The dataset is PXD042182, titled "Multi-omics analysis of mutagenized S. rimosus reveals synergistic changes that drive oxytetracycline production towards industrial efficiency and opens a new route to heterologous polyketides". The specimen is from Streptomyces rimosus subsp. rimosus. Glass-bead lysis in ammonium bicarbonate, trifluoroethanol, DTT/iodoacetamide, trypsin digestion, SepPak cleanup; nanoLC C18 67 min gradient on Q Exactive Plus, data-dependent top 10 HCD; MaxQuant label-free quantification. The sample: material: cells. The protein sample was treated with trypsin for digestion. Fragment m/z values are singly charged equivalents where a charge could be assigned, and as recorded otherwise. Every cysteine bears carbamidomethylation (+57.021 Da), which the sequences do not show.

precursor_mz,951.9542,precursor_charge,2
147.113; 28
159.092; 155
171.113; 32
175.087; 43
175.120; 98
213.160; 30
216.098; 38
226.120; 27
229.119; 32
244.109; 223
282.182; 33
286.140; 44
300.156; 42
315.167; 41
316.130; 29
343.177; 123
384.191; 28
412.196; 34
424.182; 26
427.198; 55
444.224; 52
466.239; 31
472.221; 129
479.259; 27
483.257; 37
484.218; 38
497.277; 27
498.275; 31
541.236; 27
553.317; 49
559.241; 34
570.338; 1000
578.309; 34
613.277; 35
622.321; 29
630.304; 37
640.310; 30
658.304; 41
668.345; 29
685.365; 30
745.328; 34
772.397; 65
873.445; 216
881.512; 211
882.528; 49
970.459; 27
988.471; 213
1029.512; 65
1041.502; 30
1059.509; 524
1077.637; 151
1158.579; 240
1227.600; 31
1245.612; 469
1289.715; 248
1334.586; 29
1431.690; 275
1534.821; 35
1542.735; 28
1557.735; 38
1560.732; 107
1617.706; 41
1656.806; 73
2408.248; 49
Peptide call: WGVEWSVADTSDPQAVR
Confidence: 99%
Modifications: none; Error: +1.6 ppm; Backbone bonds with an ion: 12 of 16; Protein match: Cystathionine gamma-synthase (metB1, A0ABY3YZB0); Species: Streptomyces rimosus
Annotation: y1 175.120 | y5 570.338 | y6 685.365 | y7 772.397 | y8 873.445 | y9 988.471 | y10 1059.509 | y11 1158.579 | y12 1245.612 | y13 1431.690 | y14 1560.732 | b2 244.109 | b3 343.177 | b4 472.221 | b5 658.304 | b6 745.328 | y6-17 668.345 | y9-18 970.459 | y10-18 1041.502 | y12-18 1227.600 | y14-18 1542.735 | a4 444.224 | a5 630.304 | internal VA 171.113 | internal PQ 226.120 | internal VE 229.119 | internal GVE 286.140 | internal EW 316.130 | imm. W 159.092